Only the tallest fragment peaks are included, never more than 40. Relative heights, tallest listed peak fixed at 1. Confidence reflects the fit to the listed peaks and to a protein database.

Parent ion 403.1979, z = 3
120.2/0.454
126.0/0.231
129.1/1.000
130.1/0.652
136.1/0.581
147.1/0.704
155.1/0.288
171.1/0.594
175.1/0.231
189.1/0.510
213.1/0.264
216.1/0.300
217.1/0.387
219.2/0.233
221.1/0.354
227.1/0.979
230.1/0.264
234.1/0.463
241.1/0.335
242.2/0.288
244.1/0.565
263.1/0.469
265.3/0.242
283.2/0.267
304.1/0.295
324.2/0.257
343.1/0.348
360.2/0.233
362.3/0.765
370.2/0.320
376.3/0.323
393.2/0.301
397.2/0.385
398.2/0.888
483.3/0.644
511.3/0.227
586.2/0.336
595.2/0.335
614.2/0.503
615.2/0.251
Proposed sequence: SRPGLCHM[Oxidation]YK (99%)
Formula: C51H82N16O14S2
Calculated monoisotopic mass: 1206.5638 Da
Precursor mass error: +6.7 ppm
Matched intensity: 39%
From protein: Myelin basic protein (Mbp, P02688)
Residues: 76-85
Fragment annotation:
y1-H2O	129.1
b4	398.2
y1	147.1
b3²⁺	171.1
Imm-Y	136.1
b2	244.1
b6	614.2
precursor-H2O³⁺	397.2
b7²⁺	376.3
a2	216.1
b3-NH3	324.2
b6 13C	615.2
b5	511.3

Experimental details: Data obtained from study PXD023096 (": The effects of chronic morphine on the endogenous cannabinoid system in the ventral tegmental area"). organism=Rattus norvegicus. Recorded for this sample: strain: Sprague Dawley; material: ventral tegmental area tissue; extract: RIPA lysate, SDS-PAGE in-gel trypsin digest. Spectrometer: Orbitrap Fusion Lumos. Fragment m/z values are accurate only to about 0.5.